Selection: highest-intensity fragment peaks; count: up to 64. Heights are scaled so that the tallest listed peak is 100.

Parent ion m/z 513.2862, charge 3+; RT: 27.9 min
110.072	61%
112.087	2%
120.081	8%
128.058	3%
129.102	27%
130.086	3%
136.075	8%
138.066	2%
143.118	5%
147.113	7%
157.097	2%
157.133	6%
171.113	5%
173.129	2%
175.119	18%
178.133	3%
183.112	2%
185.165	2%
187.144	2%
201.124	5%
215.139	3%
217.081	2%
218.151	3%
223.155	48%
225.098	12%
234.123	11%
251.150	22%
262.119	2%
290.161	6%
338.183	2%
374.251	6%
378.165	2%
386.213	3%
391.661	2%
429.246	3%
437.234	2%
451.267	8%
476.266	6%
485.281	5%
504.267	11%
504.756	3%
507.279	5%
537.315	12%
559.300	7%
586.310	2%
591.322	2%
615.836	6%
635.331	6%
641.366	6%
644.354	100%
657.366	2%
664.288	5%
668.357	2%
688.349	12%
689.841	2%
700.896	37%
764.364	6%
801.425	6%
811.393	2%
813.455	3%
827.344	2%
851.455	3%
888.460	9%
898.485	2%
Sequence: HIGLSEAGVETIRR [0.90]
Molecular formula: C65H112N22O21 | Calculated mass: 1536.8372 Da | Error: -0.3 ppm | Intensity explained: 65% | Bonds covered: 5 of 13 | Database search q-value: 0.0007 | From protein: Aldo-keto reductase [NADP+] (FRAAL2956, Q0RLK4) | Precursor neutral mass: 1536.837 Da | Order taken from the database: G3-L4, S5-E6, A7-R13
Explained peaks: imm. H (110.072), imm. R-NH3 (112.087), int(GV-CO) (129.102), int(IG-CO) (143.118), int(GV) (157.097), int(IG) (171.113), int(LS-CO) (173.129), y1 (175.119), int(LS-H2O) (183.112), int(TI-CO) (187.144), int(LS) (201.124), int(TI) (215.139), int(SE) (217.081), a2 (223.155), b2 (251.150), b3-H2O (290.161), y8++ (451.267), prec-H2O+++ (507.279), y10++ (559.300), y12++ (644.354), y5-NH3 (657.366), y13++ (700.896), y7-NH3 (813.455)

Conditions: Sample source (organism): Frankia alni. The sample: strain: ACN14a. Cleavage enzyme: trypsin. Measured on Q Exactive HF.